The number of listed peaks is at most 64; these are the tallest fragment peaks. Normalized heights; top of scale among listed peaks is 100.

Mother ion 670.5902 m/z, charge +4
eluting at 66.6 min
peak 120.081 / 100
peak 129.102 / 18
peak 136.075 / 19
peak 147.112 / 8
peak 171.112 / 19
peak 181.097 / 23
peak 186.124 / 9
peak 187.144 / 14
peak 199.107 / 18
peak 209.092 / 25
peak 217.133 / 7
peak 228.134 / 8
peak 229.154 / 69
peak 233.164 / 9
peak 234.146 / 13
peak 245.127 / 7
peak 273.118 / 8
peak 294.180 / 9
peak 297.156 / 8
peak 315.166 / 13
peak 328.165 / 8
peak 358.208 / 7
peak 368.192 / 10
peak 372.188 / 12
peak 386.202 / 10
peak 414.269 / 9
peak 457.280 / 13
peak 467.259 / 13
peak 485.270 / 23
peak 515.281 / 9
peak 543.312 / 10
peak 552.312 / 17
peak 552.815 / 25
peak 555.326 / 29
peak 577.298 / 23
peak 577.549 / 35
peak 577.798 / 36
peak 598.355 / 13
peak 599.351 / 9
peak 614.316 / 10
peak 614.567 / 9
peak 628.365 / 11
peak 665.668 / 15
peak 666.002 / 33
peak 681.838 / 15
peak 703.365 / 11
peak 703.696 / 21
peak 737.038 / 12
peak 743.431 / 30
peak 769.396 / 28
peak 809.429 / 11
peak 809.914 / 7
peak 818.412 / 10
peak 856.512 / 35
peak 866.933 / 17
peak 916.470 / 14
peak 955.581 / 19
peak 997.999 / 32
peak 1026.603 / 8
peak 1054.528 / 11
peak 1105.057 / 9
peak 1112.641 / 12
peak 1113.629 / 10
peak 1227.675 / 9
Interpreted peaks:
y1 +K	147.112
y2 +S	234.146
y13++	809.429
y14++ +D	866.933
y15++ +V	916.470
y16++ +Y	997.999
y16+++	665.668
y17++ +I	1054.528
y18++ +T	1105.057
y18+++	737.038
y19+++ +P	769.396
y19++++	577.298
y20+++ +F	818.412
b12++	703.365
y1-H2O	129.102
y5-NH3	543.312
b2-H2O	209.092
a2	199.107
int QKE-H2O	368.192
int KEN	372.188
int QKE	386.202
immonium F	120.081
immonium Y	136.075
y19++++ isotope	577.549
y19++++ 2nd isotope	577.798
y16+++ isotope	666.002
Match: EPFPTIYVDSQKENERWNVISK
Est. probability: 99%
Molecular formula: C121H183N31O38
Theoretical neutral mass: 2678.3340 Da
Backbone bonds with an ion: 11 of 21
Source protein: Asparagine--tRNA ligase, cytoplasmic (NARS1, O43776)
Taxon: Homo sapiens
Measured neutral mass: 2678.332 Da
Residues whose order the peaks leave open: E1-P2, S10-K12, E13-I20

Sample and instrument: Source organism: Homo sapiens. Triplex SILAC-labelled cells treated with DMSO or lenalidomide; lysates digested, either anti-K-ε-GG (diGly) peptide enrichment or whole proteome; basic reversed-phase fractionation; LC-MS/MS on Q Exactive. Experimental condition: extract: whole proteome; method: triplex SILAC (light/medium/heavy), basic reversed-phase fractionation, Q Exactive; silac mix: light lenalidomide 1 uM, medium lenalidomide 10 uM, heavy DMSO; fraction: 10. Digestion of the proteins employed trypsin. Fragmentation used: HCD.